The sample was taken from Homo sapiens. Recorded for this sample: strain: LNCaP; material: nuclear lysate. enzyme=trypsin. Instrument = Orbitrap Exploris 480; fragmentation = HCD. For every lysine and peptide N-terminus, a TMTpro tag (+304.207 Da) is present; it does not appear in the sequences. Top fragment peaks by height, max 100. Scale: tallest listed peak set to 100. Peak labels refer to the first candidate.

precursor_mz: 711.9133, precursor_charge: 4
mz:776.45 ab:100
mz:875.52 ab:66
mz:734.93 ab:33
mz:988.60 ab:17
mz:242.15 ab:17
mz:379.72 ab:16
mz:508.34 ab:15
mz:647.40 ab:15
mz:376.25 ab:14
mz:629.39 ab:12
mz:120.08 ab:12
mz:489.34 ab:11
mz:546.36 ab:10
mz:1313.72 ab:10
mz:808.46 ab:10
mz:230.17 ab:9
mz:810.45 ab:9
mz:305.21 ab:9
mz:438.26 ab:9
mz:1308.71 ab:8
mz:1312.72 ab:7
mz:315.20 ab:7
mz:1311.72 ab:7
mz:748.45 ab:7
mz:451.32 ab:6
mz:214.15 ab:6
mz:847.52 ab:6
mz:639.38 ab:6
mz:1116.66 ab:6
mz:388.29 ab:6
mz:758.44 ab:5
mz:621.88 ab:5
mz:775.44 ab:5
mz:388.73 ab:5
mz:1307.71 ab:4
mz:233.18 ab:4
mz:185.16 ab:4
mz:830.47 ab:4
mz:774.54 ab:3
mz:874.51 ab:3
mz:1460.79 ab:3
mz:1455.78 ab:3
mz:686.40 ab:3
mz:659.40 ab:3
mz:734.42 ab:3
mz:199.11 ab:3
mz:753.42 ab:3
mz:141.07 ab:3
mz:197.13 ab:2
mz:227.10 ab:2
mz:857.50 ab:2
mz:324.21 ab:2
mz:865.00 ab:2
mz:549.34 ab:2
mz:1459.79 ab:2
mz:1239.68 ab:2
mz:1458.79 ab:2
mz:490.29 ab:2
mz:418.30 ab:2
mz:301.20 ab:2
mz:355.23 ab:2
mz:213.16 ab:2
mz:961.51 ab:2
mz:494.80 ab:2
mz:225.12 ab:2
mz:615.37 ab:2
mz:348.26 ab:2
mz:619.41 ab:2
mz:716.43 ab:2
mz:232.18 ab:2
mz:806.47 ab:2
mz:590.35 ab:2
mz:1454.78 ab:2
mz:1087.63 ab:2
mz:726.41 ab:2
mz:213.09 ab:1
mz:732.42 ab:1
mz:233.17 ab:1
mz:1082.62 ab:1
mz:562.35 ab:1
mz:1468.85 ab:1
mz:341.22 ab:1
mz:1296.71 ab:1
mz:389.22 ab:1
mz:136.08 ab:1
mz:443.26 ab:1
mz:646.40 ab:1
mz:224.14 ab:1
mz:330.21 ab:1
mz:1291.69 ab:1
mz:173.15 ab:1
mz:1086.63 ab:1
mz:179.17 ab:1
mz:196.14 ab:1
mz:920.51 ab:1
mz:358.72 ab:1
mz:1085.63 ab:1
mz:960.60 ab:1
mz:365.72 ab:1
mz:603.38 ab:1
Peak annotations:
b5: 776.45
b6: 875.52
y8^2+: 734.93
b7: 988.60
internal IQ: 242.15
y2: 508.34
b4: 647.40
b1: 376.25
b4-H2O: 629.39
F immonium: 120.08
b2: 489.34
b3: 546.36
y9^2+: 808.46
y5: 810.45
intact tag: 305.21
a5: 748.45
y1: 451.32
internal IQ-CO: 214.15
a6: 847.52
y3: 639.38
b8: 1116.66
b5-H2O: 758.44
y6^2+: 621.88
internal VI-CO: 185.16
internal PEKGN: 830.47
y7^2+: 686.40
internal PEK: 659.40
internal PE-CO: 199.11
y4: 753.42
internal PE: 227.10
b6-H2O: 857.50
y10^2+: 865.00
y8^3+: 490.29
internal IQL: 355.23
internal VI: 213.16
internal PEKGNM: 961.51
a1: 348.26
a4: 619.41
internal PEKG: 716.43
internal FPEK: 806.47
y8-NH3^2+: 726.41
internal EK: 562.35
y8: 1468.85
internal VIQ: 341.22
internal QLF: 389.22
y11-NH3^2+: 920.51
a7: 960.60
Ranking:
#1 ALGTEVIQLFPEKGNMGK (99%)
Modified residues: only the fixed ones | Calculated monoisotopic mass: 2843.6401 Da | Share of listed intensity explained: 73% | Bonds covered: 17 of 17 | Taxon: Homo sapiens | Measured neutral mass: 2843.624 Da